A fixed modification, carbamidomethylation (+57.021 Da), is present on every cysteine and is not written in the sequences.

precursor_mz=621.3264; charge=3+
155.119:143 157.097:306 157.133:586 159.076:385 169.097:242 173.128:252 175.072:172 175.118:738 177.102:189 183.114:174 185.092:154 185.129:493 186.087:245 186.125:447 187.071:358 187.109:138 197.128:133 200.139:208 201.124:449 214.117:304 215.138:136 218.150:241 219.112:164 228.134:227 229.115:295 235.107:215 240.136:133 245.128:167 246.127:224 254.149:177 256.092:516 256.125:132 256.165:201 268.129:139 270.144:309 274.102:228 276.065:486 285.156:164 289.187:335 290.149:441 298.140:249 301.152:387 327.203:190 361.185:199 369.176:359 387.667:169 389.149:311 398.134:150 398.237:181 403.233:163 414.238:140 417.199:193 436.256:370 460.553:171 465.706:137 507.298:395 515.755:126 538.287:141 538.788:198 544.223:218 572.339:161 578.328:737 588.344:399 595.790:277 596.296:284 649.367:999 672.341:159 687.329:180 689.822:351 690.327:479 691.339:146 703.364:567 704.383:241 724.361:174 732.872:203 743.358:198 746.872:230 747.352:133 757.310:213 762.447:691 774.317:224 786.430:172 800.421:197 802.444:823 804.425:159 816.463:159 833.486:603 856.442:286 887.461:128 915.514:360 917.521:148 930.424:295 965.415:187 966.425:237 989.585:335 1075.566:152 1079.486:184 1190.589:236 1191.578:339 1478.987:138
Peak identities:
218.150 y2 +AK
289.187 y3 +A
436.256 y4 +F
507.298 y5 +A
254.149 y5²⁺
578.328 y6 +A
649.367 y7 +A
762.447 y8 +L
833.486 y9 +A
989.585 y11 +GV
175.072 b2 +SS
417.199 b4 +LE
774.317 b8
930.424 b10 +VG
200.139 y2-H2O
201.124 y2-NH3
816.463 y9-NH3
915.514 y10-NH3
270.144 b3-H2O
757.310 b8-NH3
214.117 int AAA
228.134 int AVG
256.165 int VGV
290.149 int AAF
327.203 int AVGV
361.185 int AAAF
Ranked matches:
1) SSLEGNDAVGVALAAAFAAK: confident, 99%
Formula: C81H132N22O28
Theoretical neutral mass: 1860.9581 Da
Error: -0.4 ppm
Matched intensity: 33%
Bonds covered: 13 of 19
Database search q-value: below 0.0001
From protein: Alkyl hydroperoxide reductase AhpD (ahpD, Q1LLZ6)
Position in protein: 29-48
Species: Cupriavidus metallidurans
Measured neutral mass: 1860.957 Da

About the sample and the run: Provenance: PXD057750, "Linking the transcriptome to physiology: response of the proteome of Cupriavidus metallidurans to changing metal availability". Sampled organism(s): Cupriavidus metallidurans CH34. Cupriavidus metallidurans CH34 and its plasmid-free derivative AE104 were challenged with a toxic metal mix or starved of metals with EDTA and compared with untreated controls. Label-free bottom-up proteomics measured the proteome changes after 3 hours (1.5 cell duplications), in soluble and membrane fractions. Sample details: medium: Tris-buffered mineral salt medium with sodium gluconate. The proteins underwent trypsin digestion. Fragmentation was carried out by HCD, with Orbitrap Exploris 480 as the instrument.